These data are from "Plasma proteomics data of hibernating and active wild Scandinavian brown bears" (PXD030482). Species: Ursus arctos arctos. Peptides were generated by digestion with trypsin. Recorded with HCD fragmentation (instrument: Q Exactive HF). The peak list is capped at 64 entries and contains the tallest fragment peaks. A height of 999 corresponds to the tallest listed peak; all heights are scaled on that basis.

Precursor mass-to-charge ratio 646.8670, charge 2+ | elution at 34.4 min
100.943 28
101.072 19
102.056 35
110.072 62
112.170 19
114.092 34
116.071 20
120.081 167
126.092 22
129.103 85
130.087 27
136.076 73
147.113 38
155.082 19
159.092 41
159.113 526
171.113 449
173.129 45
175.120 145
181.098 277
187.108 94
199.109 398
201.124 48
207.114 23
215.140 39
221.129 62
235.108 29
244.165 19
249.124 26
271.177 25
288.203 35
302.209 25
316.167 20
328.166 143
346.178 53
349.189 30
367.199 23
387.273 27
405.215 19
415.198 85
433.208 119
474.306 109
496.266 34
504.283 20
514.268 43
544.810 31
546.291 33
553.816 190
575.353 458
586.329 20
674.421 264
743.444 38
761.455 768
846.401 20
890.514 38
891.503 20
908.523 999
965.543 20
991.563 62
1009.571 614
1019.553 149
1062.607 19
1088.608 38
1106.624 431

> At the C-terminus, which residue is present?
Arginine, R.

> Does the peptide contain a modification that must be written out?
No, none.

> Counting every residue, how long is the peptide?
12 residues.

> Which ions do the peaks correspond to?
y1 +R 175.120 | y2 +L 288.203 | y3 +V 387.273 | y4 +S 474.306 | y5 +T 575.353 | y6 +V 674.421 | y7 +S 761.455 | y8 +F 908.523 | y9 +T 1009.571 | y10 +P 1106.624 | y10^2+ 553.816 | b2 +SV 187.108 | y2-NH3 271.177 | y7-H2O 743.444 | y8-H2O 890.514 | y8-NH3 891.503 | y9-H2O 991.563 | y10-H2O 1088.608 | y10-H2O^2+ 544.810 | b4-H2O 367.199 | b5-H2O 514.268 | a2 159.113 | PT-CO internal 171.113 | VT-CO internal 173.129 | PT-H2O internal 181.098 | PT internal 199.109 | VT internal 201.124 | FS-CO internal 207.114 | TF-CO internal 221.129 | FS internal 235.108 | TF internal 249.124 | PTF-H2O internal 328.166 | PTF internal 346.178 | PTFS internal 433.208 | imm F 120.081

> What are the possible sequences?
SVPTFSVTSVLR, probability 0.99

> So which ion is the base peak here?
Ion: y8. m/z: 908.523. Corresponds to the last 8 residues (FSVTSVLR), charge 1+.

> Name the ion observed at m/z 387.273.
m/z 387.273: y3, the last 3 residues (VLR), charge 1+.

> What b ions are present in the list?
b2.